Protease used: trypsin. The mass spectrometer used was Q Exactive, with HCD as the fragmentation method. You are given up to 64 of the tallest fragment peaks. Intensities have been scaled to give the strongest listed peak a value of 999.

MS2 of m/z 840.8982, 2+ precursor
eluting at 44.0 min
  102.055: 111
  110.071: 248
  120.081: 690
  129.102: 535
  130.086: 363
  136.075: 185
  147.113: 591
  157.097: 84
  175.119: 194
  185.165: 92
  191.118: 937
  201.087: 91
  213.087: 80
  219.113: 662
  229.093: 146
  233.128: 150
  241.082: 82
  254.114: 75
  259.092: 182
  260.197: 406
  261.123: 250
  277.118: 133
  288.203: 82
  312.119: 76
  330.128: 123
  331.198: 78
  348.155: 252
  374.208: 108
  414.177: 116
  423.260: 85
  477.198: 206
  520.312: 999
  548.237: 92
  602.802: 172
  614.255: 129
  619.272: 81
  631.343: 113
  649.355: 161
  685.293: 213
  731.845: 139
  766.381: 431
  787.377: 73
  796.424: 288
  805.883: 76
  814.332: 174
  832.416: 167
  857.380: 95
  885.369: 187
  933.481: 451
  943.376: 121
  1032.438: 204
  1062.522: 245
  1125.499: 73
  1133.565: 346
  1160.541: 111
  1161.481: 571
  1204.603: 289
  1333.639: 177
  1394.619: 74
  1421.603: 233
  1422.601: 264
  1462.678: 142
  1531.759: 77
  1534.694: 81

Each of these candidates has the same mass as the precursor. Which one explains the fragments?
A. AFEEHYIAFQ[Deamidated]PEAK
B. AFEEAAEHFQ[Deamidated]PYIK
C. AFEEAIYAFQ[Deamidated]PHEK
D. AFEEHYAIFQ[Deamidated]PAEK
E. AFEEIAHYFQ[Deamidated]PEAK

B, peptide AFEEAAEHFQ[Deamidated]PYIK.

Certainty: 99%
Identified fragments: 102.055 imm(E) | 110.071 imm(H) | 120.081 imm(F) | 129.102 y1-H2O+ | 130.086 y1-NH3+ | 136.075 imm(Y) | 147.113 y1+ | 191.118 a2+ | 201.087 int. EA | 219.113 b2+ | 233.128 int. PY-CO | 241.082 int. EE-H2O | 259.092 int. EE | 260.197 y2+ | 261.123 int. PY | 277.118 int. FE | 312.119 int. EEA-H2O | 330.128 int. EEA | 348.155 b3+ | 374.208 int. PYI | 414.177 int. EHF | 423.260 y3+ | 477.198 b4+ | 520.312 y4+ | 548.237 b5+ | 602.802 y10++ | 619.272 b6+ | 649.355 y5+ | 731.845 y12++ | 796.424 y6+ | 857.380 a8+ | 885.369 b8+ | 933.481 y7+ | 1032.438 b9+ | 1062.522 y8+ | 1133.565 y9+ | 1161.481 b10+ | 1204.603 y10+ | 1333.639 y11+ | 1421.603 b12+ | 1422.601 b12+ M+1 | 1462.678 y12+ | 1534.694 b13+